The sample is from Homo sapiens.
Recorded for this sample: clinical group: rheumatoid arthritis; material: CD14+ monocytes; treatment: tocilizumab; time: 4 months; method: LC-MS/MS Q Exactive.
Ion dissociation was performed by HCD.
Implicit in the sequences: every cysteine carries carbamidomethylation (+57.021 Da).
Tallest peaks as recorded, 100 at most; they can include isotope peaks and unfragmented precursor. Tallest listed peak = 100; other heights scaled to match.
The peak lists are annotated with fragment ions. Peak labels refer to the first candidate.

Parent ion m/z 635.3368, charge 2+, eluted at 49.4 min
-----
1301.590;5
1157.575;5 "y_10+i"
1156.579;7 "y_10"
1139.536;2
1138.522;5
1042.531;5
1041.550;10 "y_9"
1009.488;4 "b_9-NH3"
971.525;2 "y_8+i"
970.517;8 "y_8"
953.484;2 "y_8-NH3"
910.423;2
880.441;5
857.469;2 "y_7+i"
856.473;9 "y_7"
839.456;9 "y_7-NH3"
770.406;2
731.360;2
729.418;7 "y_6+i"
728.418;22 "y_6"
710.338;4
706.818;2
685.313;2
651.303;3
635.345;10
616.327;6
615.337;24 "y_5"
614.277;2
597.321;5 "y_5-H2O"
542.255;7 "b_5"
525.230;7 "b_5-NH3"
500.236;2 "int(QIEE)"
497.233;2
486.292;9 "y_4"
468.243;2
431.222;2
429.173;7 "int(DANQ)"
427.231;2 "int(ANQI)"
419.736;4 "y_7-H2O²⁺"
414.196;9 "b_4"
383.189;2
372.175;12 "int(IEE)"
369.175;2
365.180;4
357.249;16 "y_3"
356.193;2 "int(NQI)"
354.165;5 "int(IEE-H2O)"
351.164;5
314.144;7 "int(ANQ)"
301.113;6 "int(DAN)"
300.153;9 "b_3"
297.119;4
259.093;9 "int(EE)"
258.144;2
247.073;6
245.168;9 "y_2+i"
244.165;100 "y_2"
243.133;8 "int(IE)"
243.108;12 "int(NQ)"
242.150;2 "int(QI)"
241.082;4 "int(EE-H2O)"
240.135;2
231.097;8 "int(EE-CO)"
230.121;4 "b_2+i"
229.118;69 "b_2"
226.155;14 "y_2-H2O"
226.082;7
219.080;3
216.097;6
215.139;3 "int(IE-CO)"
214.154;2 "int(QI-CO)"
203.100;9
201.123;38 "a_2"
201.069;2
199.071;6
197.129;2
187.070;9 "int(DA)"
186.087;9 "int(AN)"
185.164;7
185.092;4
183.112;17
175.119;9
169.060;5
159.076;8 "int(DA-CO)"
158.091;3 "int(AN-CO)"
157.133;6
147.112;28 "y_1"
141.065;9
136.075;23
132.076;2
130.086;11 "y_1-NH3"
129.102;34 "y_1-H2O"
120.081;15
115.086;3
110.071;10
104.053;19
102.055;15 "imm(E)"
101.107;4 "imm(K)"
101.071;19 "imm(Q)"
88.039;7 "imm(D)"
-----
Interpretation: LDANQIEELPK
How sure: 99%
Modified residues: none
Error: -1.7 ppm
Intensity explained: 72%
Bonds covered: 10 of 10
Neutral mass: 1268.659 Da
Residues the ladder does not order: none